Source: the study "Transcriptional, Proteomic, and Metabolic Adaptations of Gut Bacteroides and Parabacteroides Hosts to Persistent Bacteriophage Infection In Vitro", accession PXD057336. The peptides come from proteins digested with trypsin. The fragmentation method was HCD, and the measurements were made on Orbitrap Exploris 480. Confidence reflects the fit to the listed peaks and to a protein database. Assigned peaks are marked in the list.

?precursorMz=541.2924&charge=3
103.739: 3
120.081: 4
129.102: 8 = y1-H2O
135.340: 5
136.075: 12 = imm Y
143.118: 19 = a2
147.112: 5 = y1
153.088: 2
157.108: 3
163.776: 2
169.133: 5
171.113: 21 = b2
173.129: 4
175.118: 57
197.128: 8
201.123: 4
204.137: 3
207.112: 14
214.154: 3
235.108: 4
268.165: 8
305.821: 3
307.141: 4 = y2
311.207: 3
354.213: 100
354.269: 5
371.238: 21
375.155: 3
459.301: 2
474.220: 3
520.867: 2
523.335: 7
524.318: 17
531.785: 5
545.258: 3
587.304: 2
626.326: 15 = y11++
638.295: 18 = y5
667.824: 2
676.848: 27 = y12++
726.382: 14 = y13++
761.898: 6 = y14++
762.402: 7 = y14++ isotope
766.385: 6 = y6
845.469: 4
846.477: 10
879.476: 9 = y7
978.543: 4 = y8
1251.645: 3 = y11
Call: VAVTGSEVLKPAYC(+57.02)K, very strong, 99%
Mods: carbamidomethylation on C14
Error: +0.5 ppm
Stretches of unproven order: G5-E7, P11-Y13